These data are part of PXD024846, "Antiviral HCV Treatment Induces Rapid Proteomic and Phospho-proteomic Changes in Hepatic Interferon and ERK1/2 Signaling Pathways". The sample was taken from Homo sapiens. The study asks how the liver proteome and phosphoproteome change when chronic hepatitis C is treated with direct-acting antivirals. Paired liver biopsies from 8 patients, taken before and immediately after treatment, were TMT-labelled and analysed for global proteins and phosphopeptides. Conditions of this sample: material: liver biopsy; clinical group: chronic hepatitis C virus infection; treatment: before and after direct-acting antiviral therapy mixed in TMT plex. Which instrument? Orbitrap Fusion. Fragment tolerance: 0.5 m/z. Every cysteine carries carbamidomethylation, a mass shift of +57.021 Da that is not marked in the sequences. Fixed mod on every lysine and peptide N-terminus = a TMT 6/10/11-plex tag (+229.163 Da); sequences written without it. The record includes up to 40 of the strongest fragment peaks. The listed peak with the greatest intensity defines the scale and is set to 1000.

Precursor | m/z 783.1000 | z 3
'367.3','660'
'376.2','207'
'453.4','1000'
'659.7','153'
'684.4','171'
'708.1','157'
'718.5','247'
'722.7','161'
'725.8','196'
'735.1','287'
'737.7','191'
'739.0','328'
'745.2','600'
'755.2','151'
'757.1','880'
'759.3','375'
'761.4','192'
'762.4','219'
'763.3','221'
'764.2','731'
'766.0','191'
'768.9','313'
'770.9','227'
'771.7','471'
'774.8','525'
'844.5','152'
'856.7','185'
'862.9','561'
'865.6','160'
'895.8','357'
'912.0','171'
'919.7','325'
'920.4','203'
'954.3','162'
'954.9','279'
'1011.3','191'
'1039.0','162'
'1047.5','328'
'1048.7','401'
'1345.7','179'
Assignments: 367.3: y2++ | 376.2: y1+ | 453.4: y4++ | 722.7: y9-H3PO4++ | 759.3: b12-H3PO4++ | 762.4: y9-H2O++ | 771.7: y9++ | 895.8: y11++ | 919.7: b6+ | 954.3: y13-H3PO4++ | 1047.5: b7+
Peptide call: LSQTFLQLS(ph)DGDKK (0.99)
Chemical formula: C93[13C]12H175N21[15N]3O33P | Calculated monoisotopic mass: 2346.2805 Da | Error: -1.0 ppm | Explained intensity: 34% | Neutral mass: 2346.278 Da